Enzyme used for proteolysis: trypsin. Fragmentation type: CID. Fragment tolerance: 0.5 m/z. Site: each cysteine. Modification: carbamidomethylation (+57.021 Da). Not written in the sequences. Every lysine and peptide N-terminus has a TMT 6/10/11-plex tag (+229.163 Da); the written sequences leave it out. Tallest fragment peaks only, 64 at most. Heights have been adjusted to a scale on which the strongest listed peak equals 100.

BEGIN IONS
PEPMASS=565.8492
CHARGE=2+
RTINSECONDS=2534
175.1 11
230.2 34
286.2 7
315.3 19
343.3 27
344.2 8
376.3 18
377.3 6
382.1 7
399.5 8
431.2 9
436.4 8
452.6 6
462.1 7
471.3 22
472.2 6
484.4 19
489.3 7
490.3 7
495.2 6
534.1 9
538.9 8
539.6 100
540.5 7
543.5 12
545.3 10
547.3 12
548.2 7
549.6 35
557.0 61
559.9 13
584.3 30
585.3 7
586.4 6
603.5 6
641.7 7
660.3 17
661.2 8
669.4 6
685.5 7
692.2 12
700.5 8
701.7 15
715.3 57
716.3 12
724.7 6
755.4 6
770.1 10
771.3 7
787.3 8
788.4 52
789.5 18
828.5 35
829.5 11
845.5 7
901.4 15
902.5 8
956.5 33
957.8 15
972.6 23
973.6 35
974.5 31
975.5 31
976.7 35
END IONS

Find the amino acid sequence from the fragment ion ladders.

From precursor m/z 565.8492 and charge 2+, the neutral mass comes to 1129.684 Da.

y ladder from the C-terminus, baseline water + proton = 19.018:
y1 175.1: +156.1 = R
y ion 547.3: +372.2 = possibly W + W
y ion 660.3: +113.0 = L/I
y ion 788.4: +128.1 = Q
What is left from the last y ion to MH+: 342.3 = L/I with the terminal +229.16

b ladder from the N-terminus, baseline proton = 1.007:
b1 343.3: +342.3 = L/I with the terminal +229.16
b2 471.3: +128.0 = Q
b3 584.3: +113.0 = L/I
b4 715.3: +131.0 = M
b5 828.5: +113.2 = L/I
b6 956.5: +128.0 = Q
Mass difference, last b ion to MH+ minus H2O: 156.2 = R

Assigned peptide LQIMLQR, theoretical mass 1129.684 Da. The ladders do not distinguish L from I.

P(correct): 98%
Assignments: y1+ (175.1), a1+ (315.3), b1+ (343.3), b2+ (471.3), b2+ M+1 (472.2), y4+ (547.3), precursor-H2O++ (557.0), b3+ (584.3), b3+ M+1 (585.3), y5+ (660.3), y5+ M+1 (661.2), b4+ (715.3), b4+ M+1 (716.3), y6+ (788.4), y6+ M+1 (789.5), b5+ (828.5), b5+ M+1 (829.5), b6+ (956.5)